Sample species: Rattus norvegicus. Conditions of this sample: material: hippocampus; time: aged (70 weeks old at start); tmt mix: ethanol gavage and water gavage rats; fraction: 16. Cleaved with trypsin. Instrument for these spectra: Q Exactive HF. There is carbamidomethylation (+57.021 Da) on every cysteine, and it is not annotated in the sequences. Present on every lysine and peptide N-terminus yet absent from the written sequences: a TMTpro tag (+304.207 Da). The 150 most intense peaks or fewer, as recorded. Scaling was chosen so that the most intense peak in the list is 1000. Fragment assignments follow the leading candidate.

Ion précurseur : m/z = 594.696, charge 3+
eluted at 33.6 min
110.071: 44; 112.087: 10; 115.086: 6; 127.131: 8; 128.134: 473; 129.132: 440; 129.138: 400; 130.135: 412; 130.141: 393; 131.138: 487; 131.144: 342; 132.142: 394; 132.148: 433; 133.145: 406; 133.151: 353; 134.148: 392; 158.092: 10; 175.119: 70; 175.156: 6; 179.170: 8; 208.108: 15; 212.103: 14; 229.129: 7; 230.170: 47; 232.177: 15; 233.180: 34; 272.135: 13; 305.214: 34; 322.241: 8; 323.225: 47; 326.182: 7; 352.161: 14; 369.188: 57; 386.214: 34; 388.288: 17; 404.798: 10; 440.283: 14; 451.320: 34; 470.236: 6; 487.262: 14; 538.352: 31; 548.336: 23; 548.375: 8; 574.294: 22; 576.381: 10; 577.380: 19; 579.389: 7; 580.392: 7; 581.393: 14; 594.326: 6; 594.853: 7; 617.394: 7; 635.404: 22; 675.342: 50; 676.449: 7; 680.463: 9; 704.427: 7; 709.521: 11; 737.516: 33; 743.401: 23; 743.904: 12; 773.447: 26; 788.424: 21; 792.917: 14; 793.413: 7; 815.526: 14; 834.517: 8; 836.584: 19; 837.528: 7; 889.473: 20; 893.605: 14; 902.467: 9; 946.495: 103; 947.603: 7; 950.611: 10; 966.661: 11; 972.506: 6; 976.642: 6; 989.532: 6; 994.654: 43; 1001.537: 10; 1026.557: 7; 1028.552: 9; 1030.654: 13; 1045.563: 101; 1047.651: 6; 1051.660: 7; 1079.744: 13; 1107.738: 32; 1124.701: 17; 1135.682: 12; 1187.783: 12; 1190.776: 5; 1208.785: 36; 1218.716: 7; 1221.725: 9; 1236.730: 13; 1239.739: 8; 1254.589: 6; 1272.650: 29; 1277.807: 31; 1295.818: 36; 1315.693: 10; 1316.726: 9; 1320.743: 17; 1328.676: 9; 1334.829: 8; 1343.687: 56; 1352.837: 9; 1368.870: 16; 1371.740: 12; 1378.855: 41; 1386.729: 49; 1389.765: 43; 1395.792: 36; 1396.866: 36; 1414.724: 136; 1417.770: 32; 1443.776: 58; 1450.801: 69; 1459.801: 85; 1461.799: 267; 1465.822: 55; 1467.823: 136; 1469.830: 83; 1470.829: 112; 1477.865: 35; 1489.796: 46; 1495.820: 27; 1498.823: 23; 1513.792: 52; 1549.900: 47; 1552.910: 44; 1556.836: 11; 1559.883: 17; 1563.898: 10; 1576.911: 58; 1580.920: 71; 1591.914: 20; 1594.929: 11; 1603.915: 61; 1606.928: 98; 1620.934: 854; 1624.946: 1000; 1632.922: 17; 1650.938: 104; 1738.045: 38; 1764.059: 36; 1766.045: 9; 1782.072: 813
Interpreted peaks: 175.119: y1 | 386.214: y3 | 487.262: y4 | 574.294: y5 | 675.342: y6 | 788.424: y7 | 889.473: y8 | 946.495: y9 | 1045.563: y10 | 737.516: b1 | 836.584: b2 | 893.605: b3 | 994.654: b4 | 1107.738: b5 | 1208.785: b6 | 1295.818: b7 | 1396.866: b8 | 158.092: y1-NH3 | 272.135: y2-NH3 | 369.188: y3-NH3 | 470.236: y4-NH3 | 976.642: b4-H2O | 1190.776: b6-H2O | 1277.807: b7-H2O | 1378.855: b8-H2O | 709.521: a1 | 966.661: a4 | 1079.744: a5 | 1368.870: a8 | 1782.072: prec | 112.087: Imm-R-NH3 | 305.214: whole tag | 127.131: reporter | 128.134: reporter | 129.132: reporter | 129.138: reporter | 130.135: reporter | 130.141: reporter | 131.138: reporter | 131.144: reporter | 132.142: reporter | 132.148: reporter | 133.145: reporter | 133.151: reporter | 134.148: reporter
Best match: KVGTITSTPNR - 0.90
Modifications: only the fixed ones
Elemental formula: C65[13C]14H138N18[15N]4O23
Calculated monoisotopic mass: 1781.0656 Da
Bond coverage: 9 of 10
Protein: Protein phosphatase 1H (Ppm1h, Q5M821)
Protein positions: 106-116
Precursor neutral mass: 1781.066 Da